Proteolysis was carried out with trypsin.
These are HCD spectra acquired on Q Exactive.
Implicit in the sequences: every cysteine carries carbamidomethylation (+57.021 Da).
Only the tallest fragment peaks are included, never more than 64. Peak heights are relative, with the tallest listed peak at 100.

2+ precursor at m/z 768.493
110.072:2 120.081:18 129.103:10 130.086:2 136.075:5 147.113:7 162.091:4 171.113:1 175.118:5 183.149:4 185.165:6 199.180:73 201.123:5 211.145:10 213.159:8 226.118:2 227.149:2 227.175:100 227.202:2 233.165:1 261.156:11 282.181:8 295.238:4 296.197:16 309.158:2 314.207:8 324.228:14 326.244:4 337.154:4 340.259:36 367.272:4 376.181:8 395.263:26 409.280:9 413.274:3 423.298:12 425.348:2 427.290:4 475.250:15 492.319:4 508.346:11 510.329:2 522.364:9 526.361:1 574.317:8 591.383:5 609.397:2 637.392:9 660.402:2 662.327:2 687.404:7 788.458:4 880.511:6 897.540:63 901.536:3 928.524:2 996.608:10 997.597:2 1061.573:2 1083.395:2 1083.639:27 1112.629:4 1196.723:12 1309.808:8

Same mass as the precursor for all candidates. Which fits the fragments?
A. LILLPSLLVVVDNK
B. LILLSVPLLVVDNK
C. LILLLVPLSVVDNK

B, that is, LILLSVPLLVVDNK. Matched b and y fragment ions: 10 for A, 13 for B and 10 for C.

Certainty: 0.99
Identified fragments: 129.10 is y(1)-18 | 130.09 is y(1)-17 | 147.11 is y(1) | 183.15 is internal PL-28 | 185.17 is internal LV-28 | 199.18 is a(2) | 201.12 is internal LS | 211.15 is internal PL | 213.16 is internal LV | 227.18 is b(2) | 261.16 is y(2) | 296.20 is internal LLS-18 | 314.21 is internal LLS | 324.23 is internal PLL | 326.24 is internal LLV | 340.26 is b(3) | 376.18 is y(3) | 413.27 is internal LLSV | 423.30 is internal VPLL | 427.29 is internal ILLS | 475.25 is y(4) | 522.36 is b(5)-18 | 574.32 is y(5) | 637.39 is internal PLLVVD | 687.40 is y(6) | 880.51 is y(8)-17 | 897.54 is y(8) | 996.61 is y(9) | 1083.64 is y(10) | 1196.72 is y(11) | 1309.81 is y(12)